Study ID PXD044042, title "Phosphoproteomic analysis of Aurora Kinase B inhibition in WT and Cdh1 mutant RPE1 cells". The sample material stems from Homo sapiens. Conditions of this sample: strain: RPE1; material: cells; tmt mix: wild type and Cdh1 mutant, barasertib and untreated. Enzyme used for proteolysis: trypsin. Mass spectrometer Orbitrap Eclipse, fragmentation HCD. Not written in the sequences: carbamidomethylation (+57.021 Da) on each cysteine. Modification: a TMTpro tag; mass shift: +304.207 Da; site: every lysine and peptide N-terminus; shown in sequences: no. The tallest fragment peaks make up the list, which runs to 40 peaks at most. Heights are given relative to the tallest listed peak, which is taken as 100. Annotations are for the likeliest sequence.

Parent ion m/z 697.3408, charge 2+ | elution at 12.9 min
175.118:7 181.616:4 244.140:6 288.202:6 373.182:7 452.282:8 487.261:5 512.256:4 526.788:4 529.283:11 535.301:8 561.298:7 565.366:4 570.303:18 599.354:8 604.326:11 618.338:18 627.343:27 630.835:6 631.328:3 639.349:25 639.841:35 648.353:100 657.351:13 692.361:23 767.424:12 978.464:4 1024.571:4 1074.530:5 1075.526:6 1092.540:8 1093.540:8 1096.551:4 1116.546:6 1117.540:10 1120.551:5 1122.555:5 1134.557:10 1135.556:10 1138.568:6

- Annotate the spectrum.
  175.12 (y1), 452.28 (b1), 565.37 (b2), 767.42 (b4), 526.79 (b6++), 244.14 (y2-H3PO4), 373.18 (y3-H3PO4), 529.28 (y4-H3PO4), 561.30 (b7-H3PO4++), 648.35 (p-H3PO4++)

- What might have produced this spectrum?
  FISDRES(ph)R (prob. 0.99)

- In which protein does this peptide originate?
  Sodium-coupled neutral amino acid symporter 1 (SLC38A1, Q9H2H9), residues 43 to 50.

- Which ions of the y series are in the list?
  y1.

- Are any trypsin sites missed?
  1, C-terminal to R5.

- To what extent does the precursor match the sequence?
  Expected m/z 697.3434; deviation -3.8 ppm.